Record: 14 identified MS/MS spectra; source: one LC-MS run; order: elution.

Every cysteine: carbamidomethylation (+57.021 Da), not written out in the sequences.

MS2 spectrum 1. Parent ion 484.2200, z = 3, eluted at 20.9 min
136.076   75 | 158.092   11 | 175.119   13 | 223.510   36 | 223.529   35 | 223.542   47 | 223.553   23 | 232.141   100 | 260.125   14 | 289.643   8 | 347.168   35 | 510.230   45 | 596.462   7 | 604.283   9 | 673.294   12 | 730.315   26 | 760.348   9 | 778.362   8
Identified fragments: 175.119 y(1) +R, 232.141 y(2) +G, 347.168 y(3) +D, 510.230 y(4) +Y, 673.294 y(5) +Y, 730.315 y(6) +G, 604.283 y(10)^2+, 778.362 b(7), 158.092 y(1)-17, 260.125 b(4)-18^2+, 760.348 b(7)-18, 136.076 Y immonium
Candidates:
1) ENHRSPGYYDGR 99%
Molecular formula: C61H87N21O21 | Monoisotopic mass: 1449.6385 Da | Cleavages seen: 7 of 11 | Protein: Ribulose bisphosphate carboxylase small subunit, chloroplastic (RBCS, A0A151SXE5)

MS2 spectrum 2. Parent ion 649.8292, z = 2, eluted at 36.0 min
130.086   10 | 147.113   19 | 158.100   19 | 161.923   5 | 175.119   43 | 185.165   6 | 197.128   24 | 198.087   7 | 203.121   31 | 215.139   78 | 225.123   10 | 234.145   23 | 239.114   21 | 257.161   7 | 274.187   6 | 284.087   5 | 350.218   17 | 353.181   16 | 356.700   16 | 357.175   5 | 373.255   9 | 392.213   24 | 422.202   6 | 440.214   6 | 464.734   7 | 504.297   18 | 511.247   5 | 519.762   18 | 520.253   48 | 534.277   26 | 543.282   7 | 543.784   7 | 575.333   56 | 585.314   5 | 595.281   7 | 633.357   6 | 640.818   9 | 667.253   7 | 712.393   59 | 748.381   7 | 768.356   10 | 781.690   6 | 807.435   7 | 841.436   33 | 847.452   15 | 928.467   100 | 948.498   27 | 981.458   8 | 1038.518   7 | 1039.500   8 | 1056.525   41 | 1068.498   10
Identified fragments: 175.119 y(1) +R, 274.187 y(2) +V, 373.255 y(3) +V, 504.297 y(4) +M, 575.333 y(5) +A, 712.393 y(6) +H, 356.700 y(6)^2+, 841.436 y(7) +E, 928.467 y(8) +S, 464.734 y(8)^2+, 1056.525 y(9) +Q, 585.314 y(10)^2+ +I, 257.161 y(2)-17, 1038.518 y(9)-18, 1039.500 y(9)-17, 519.762 y(9)-18^2+, 520.253 y(9)-17^2+, 225.123 b(2)-18, 353.181 b(3)-18, 440.214 b(4)-18, 215.139 a(2), 640.818 precursor-18^2+
Candidates:
1) EIQSEHAMVVR 99%
Molecular formula: C54H91N17O18S | Monoisotopic mass: 1297.6449 Da | Cleavages seen: 10 of 10 | Protein: P-type Ca(2+) transporter (KK1_010053, A0A151TUX7)

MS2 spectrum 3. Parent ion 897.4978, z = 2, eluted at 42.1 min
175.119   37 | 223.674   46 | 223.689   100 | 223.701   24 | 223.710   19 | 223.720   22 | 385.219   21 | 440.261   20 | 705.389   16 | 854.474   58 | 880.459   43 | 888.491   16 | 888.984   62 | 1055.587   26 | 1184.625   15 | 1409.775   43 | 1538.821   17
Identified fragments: 175.119 y(1) +R, 1055.587 y(10), 1184.625 y(11) +E, 1409.775 y(13) +PK, 705.389 y(13)^2+, 1538.821 y(14) +E, 385.219 b(3) +VRE, 888.491 precursor-18^2+, 888.984 precursor-17^2+
Candidates:
1) VREPKEENVTLGPAVR 90%
Molecular formula: C77H132N24O25 | Monoisotopic mass: 1792.9795 Da | Cleavages seen: 5 of 15

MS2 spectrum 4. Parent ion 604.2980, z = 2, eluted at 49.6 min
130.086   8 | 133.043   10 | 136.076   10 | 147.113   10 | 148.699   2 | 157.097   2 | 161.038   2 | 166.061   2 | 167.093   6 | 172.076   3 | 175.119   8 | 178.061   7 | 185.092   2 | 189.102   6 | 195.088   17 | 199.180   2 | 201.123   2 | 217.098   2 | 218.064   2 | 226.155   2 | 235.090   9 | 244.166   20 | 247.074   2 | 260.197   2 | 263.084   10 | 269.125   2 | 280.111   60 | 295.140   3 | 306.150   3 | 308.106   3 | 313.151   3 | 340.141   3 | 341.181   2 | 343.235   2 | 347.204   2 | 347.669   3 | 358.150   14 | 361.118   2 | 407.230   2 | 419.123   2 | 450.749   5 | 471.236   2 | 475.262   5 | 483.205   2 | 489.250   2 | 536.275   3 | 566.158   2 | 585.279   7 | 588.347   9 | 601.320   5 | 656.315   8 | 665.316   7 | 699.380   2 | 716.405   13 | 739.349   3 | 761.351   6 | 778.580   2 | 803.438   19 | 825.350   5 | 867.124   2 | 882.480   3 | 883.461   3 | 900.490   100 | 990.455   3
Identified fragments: 175.119 y(1) +R, 347.204 y(3) +AT, 475.262 y(4) +Q, 588.347 y(5) +L, 716.405 y(6) +Q, 803.438 y(7) +S, 900.490 y(8) +P, 450.749 y(8)^2+, 308.106 b(2) +CF, 699.380 y(6)-17, 882.480 y(8)-18, 883.461 y(8)-17, 133.043 a(1), 280.111 a(2), 157.097 int. PS-28, 185.092 int. PS, 295.140 int. PSQ-18, 313.151 int. PSQ
Candidates:
1) CFPSQLQATR 99%
Molecular formula: C51H82N16O16S | Monoisotopic mass: 1206.5815 Da | Cleavages seen: 7 of 9 | Protein: Lipoxygenase (KK1_021867, A0A151TMJ6)
Likely also present: GHYLNATAGTCEEM[+15.9949]IK/3 at m/z 604.27, with 147.113 y(1), 195.088 b(2), 260.197 y(2), 358.150 b(3), 407.230 y(3), 471.236 b(4), 536.275 y(4), 585.279 b(5), 656.315 b(6), 665.316 y(5), 825.350 y(6)

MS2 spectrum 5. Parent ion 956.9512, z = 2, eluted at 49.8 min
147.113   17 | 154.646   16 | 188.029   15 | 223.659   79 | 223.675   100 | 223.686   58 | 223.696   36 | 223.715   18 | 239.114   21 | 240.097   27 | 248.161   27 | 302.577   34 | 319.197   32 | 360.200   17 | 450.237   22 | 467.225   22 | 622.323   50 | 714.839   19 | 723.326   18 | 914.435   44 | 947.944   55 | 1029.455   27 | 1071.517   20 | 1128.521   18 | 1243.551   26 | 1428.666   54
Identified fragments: 147.113 y(1) +K, 248.161 y(2) +T, 319.197 y(3) +A, 450.237 y(4) +M, 622.323 y(6) +AT, 914.435 y(8) +YE, 1029.455 y(9) +D, 1128.521 y(10) +V, 1243.551 y(11) +D, 1428.666 y(13) +GK, 714.839 y(13)^2+, 239.114 b(2)-18, 240.097 b(2)-17, 467.225 b(4)-18, 723.326 b(13)-18^2+, 947.944 precursor-18^2+
Candidates:
1) QQLDGKDVDYEATMATK 99%
Molecular formula: C80H129N21O31S | Monoisotopic mass: 1911.8884 Da | Cleavages seen: 10 of 16 | Protein: 4-alpha-glucanotransferase (KK1_018699, A0A151TAL8)

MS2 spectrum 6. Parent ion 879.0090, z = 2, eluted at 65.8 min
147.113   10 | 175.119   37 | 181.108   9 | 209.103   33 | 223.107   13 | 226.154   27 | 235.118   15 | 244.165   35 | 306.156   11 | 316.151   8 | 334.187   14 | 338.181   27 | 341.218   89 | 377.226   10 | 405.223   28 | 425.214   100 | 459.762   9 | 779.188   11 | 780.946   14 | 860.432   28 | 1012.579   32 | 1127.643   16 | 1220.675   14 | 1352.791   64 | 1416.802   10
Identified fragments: 147.113 y(1) +K, 244.165 y(2) +P, 341.218 y(3) +P, 1127.643 y(11), 1352.791 y(13) +PK, 780.946 y(15)^2+ +HA, 334.187 b(3) +VPH, 405.223 b(4) +A, 1416.802 b(14), 226.154 y(2)-18, 1012.579 y(10)-18, 377.226 a(4), 181.108 int. HA-28, 209.103 int. HA, 235.118 int. PH, 306.156 int. PHA
Candidates:
1) VPHAPKPSFLAIASPPK 90%
Molecular formula: C84H133N21O20 | Monoisotopic mass: 1756.0036 Da | Cleavages seen: 7 of 16 | Protein: Fruit protein pKIWI502 family (KK1_007795, A0A151U738)

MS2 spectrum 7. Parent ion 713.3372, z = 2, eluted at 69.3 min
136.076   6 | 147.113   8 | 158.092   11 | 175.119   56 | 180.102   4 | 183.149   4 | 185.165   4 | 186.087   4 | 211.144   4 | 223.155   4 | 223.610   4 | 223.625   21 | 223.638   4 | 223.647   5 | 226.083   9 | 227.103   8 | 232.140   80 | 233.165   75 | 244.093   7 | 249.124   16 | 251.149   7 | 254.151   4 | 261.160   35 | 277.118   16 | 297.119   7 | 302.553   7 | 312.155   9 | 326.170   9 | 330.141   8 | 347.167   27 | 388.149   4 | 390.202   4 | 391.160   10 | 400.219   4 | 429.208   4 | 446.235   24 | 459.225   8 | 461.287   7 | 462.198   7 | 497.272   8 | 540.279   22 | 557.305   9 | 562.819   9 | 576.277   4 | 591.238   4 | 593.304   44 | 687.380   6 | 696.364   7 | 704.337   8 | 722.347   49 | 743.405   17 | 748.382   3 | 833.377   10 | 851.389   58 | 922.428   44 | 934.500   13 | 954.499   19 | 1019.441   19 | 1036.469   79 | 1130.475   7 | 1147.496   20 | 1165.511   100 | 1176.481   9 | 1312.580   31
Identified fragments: 175.119 y(1) +R, 347.167 y(3) +GD, 446.235 y(4) +V, 593.304 y(5) +F, 722.347 y(6) +E, 851.389 y(7) +E, 922.428 y(8) +A, 1036.469 y(9) +N, 1165.511 y(10) +E, 1312.580 y(11) +F, 261.160 b(2) +IF, 390.202 b(3) +E, 158.092 y(1)-17, 330.141 y(3)-17, 429.208 y(4)-17, 576.277 y(5)-17, 1019.441 y(9)-17, 1147.496 y(10)-18, 233.165 a(2), 186.087 int. NA, 226.083 int. EN-18, 244.093 int. EN, 249.124 int. FE-28, 277.118 int. FE, 391.160 int. FEN, 462.198 int. FENA
Candidates:
1) IFENAEEFVGDR 99%
Molecular formula: C63H92N16O22 | Monoisotopic mass: 1424.6572 Da | Cleavages seen: 10 of 11 | Protein: Allene oxide synthase (KK1_042743, A0A151R0R1)

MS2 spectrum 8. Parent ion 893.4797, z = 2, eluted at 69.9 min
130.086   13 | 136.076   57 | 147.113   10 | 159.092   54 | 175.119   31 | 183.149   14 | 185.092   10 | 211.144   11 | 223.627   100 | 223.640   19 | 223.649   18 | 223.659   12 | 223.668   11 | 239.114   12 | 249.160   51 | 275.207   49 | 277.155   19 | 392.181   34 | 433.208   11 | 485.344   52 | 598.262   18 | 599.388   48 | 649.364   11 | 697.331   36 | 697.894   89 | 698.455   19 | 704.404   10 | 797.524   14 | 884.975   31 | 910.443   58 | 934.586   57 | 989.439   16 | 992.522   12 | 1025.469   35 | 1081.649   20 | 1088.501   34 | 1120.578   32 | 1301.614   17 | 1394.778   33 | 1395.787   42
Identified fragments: 147.113 y(1) +K, 275.207 y(2) +K, 485.344 y(4) +PL, 599.388 y(5) +N, 698.455 y(6) +V, 797.524 y(7) +V, 934.586 y(8) +H, 1081.649 y(9) +F, 649.364 y(11)^2+ +SE, 1394.778 y(12) +P, 697.894 y(12)^2+, 277.155 b(2) +LY, 392.181 b(3) +D, 989.439 b(8), 1088.501 b(9) +V, 1301.614 b(11) +VN, 130.086 y(1)-17, 249.160 a(2), 884.975 precursor-17^2+, 183.149 int. PL-28, 185.092 int. PS, 211.144 int. PL, 598.262 int. PSEFH, 697.331 int. PSEFHV, 136.076 Y immonium, 1395.787 y(12) 13C
Candidates:
1) LYDPSEFHVVNPLKK 99%
Molecular formula: C84H128N20O23 | Monoisotopic mass: 1784.9461 Da | Cleavages seen: 11 of 14 | Protein: Amine oxidase (KK1_015779, A0A151SZV1)

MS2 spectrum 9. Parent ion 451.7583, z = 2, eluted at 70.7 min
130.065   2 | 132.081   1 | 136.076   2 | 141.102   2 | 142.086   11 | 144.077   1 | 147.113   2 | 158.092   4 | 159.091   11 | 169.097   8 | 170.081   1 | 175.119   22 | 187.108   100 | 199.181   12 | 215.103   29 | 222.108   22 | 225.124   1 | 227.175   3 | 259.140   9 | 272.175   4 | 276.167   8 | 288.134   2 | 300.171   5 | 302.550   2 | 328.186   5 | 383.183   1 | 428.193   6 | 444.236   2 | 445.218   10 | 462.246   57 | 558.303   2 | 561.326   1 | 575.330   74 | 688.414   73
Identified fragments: 175.119 y(1) +R, 276.167 y(2) +T, 462.246 y(3) +W, 575.330 y(4) +L, 688.414 y(5) +I, 215.103 b(2) +DV, 328.186 b(3) +I, 158.092 y(1)-17, 259.140 y(2)-17, 444.236 y(3)-18, 445.218 y(3)-17, 558.303 y(4)-17, 187.108 a(2), 199.181 int. IL-28, 227.175 int. IL, 272.175 int. LW-28, 288.134 int. WT, 300.171 int. LW, 159.091 W immonium
Candidates:
1) DVILWTR 99%
Molecular formula: C42H67N11O11 | Monoisotopic mass: 901.5022 Da | Cleavages seen: 5 of 6 | Protein: Uncharacterized protein (KK1_020222, A0A151U9M1)

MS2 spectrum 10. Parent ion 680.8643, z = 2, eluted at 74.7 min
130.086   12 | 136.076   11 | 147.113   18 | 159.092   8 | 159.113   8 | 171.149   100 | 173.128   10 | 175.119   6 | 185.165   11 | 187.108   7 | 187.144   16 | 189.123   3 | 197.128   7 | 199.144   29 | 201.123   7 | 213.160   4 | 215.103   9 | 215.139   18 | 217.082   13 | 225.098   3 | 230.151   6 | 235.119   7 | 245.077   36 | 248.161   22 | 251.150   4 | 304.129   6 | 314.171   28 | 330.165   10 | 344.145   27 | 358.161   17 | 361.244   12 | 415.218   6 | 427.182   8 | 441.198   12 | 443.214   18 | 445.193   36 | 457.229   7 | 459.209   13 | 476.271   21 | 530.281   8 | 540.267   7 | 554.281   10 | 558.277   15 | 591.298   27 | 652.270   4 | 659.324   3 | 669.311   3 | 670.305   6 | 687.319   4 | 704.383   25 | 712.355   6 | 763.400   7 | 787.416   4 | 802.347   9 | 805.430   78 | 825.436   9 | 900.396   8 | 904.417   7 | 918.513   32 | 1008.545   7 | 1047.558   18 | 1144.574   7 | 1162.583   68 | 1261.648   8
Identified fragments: 147.113 y(1) +K, 248.161 y(2) +T, 361.244 y(3) +I, 476.271 y(4) +D, 591.298 y(5) +D, 704.383 y(6) +L, 805.430 y(7) +T, 918.513 y(8) +I, 1047.558 y(9) +E, 1162.583 y(10) +D, 1261.648 y(11) +V, 199.144 b(2) +VV, 314.171 b(3) +D, 443.214 b(4) +E, 130.086 y(1)-17, 230.151 y(2)-18, 787.416 y(7)-18, 1144.574 y(10)-18, 171.149 a(2), 415.218 a(4), 187.108 int. VD-28, 187.144 int. IT-28, 197.128 int. IT-18, 215.103 int. VD, 215.139 int. IT, 217.082 int. DE-28, 245.077 int. DE, 330.165 int. TLD, 344.145 int. VDE, 358.161 int. DEI, 445.193 int. TLDD, 457.229 int. VDEI, 459.209 int. DEIT
Candidates:
1) VVDEITLDDITK 99%
Molecular formula: C59H101N13O23 | Monoisotopic mass: 1359.7133 Da | Cleavages seen: 11 of 11 | Protein: Complex III subunit II (KK1_000296, A0A151SH09)

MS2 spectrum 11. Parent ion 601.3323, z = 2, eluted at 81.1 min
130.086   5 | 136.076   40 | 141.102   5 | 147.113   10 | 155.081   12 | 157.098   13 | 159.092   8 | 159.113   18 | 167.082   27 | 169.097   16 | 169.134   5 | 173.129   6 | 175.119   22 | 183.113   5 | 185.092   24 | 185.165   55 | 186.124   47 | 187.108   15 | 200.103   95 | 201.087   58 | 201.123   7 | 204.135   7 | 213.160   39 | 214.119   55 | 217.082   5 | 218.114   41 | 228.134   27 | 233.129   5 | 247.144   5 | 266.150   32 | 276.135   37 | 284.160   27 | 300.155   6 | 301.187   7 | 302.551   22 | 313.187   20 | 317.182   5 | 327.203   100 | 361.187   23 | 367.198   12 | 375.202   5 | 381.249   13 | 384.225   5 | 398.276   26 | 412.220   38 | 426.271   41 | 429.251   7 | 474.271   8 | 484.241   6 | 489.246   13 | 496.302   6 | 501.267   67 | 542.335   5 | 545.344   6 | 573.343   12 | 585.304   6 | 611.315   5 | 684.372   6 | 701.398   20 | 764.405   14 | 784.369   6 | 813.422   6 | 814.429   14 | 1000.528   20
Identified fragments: 218.114 y(2) +QA, 317.182 y(3) +V, 501.267 y(5) +PS, 213.160 b(2) +LV, 327.203 b(3) +N, 426.271 b(4) +V, 573.343 b(5) +F, 701.398 b(6) +Q, 200.103 y(2)-18, 201.087 y(2)-17, 300.155 y(3)-17, 484.241 y(5)-17, 611.315 y(6)-18, 684.372 b(6)-17, 185.165 a(2), 398.276 a(4), 545.344 a(5), 266.150 int. PSV-18, 284.160 int. PSV, 313.187 int. VNV, 361.187 int. NVF, 375.202 int. VFQ, 412.220 int. QPSV, 489.246 int. NVFQ
Candidates:
1) LVNVFQPSVQA 99%
Molecular formula: C55H88N14O16 | Monoisotopic mass: 1200.6503 Da | Cleavages seen: 7 of 10 | Protein: Fe-S cluster assembly factor HCF101, chloroplastic (KK1_028933, A0A151S3B4)

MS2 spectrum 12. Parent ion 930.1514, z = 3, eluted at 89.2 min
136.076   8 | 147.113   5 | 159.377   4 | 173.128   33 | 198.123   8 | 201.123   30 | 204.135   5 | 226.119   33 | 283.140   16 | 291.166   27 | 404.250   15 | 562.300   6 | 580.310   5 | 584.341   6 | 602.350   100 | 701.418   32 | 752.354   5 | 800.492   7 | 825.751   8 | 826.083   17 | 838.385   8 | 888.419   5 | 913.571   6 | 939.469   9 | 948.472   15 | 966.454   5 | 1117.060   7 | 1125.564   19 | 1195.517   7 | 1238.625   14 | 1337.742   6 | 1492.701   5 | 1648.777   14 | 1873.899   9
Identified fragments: 147.113 y(1) +K, 204.135 y(2) +G, 291.166 y(3) +S, 404.250 y(4) +L, 602.350 y(6) +PT, 701.418 y(7) +V, 800.492 y(8) +V, 913.571 y(9) +L, 1337.742 y(13), 948.472 y(19)^2+, 1125.564 y(23)^2+, 825.751 y(25)^3+ +PQ, 201.123 b(2) +SL, 584.341 y(6)-18, 939.469 y(19)-18^2+, 1117.060 y(23)-17^2+, 173.128 a(2), 198.123 int. PQ-28, 226.119 int. PQ, 283.140 int. PQG, 580.310 int. PQGPTV, 826.083 y(25)^3+ 13C
Candidates:
1) SLIPQGPTVGDVDGDGHTELVVPTLSGK 90%
Molecular formula: C121H198N32O43 | Monoisotopic mass: 2787.4291 Da | Cleavages seen: 13 of 27 | Protein: DEX1 C-terminal domain-containing protein (KK1_039094, A0A151RAR8)

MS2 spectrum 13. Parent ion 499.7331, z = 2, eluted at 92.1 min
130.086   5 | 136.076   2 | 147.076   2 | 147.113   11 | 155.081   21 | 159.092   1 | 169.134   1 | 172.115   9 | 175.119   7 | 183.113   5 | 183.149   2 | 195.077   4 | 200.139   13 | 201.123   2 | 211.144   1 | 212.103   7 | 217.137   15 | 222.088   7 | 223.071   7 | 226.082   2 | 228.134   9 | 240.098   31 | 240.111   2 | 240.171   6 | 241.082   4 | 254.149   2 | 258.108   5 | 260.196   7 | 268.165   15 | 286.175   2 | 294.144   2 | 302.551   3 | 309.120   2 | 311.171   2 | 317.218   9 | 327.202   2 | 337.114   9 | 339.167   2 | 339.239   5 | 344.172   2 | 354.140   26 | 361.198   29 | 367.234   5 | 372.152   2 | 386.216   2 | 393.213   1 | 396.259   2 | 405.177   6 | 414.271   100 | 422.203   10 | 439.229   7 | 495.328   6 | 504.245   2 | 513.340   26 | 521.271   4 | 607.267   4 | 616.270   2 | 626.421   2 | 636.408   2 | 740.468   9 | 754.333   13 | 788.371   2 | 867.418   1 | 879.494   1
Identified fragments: 175.119 y(1) +R, 361.198 y(2) +W, 607.267 y(4) +MD, 754.333 y(5) +F, 867.418 y(6) +L, 344.172 y(2)-17, 217.137 a(2), 159.092 W immonium
Candidates:
1) MLFMDWR 90%
Molecular formula: C46H67N11O10S2 | Monoisotopic mass: 997.4514 Da | Cleavages seen: 5 of 6 | Protein: lycopene beta-cyclase (KK1_032074, A0A151RUY9)

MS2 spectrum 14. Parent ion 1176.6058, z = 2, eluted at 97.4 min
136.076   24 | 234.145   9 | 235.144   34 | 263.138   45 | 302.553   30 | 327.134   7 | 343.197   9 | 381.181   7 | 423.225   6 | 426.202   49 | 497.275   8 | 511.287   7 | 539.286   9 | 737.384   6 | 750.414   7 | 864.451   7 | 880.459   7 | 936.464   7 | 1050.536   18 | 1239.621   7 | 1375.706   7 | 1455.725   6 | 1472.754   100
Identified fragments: 234.145 y(2) +SK, 750.414 y(8), 864.451 y(9) +N, 1050.536 y(10) +W, 1375.706 y(13) +PEV, 1472.754 y(14) +P, 263.138 b(2) +VY, 426.202 b(3) +Y, 880.459 b(7), 1455.725 y(14)-17, 235.144 a(2), 327.134 int. YY, 423.225 int. PPEV, 539.286 int. YYVL, 136.076 Y immonium
Candidates:
1) VYYVLNQPPEVWNGGVGFVSK 90%
Molecular formula: C112H162N26O30 | Monoisotopic mass: 2351.1950 Da | Cleavages seen: 8 of 20 | Protein: NADH-cytochrome b5 reductase (KK1_018575, A0A151TAA8)

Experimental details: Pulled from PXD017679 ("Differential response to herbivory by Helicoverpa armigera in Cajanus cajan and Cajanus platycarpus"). The material is from Cajanus cajan. Leaf protein extraction, FASP digestion with trypsin, C18 stage-tip cleanup, LC-MS/MS on Q Exactive HF. Sample details: material: leaf. Digest: trypsin. MS/MS acquired on Q Exactive HF.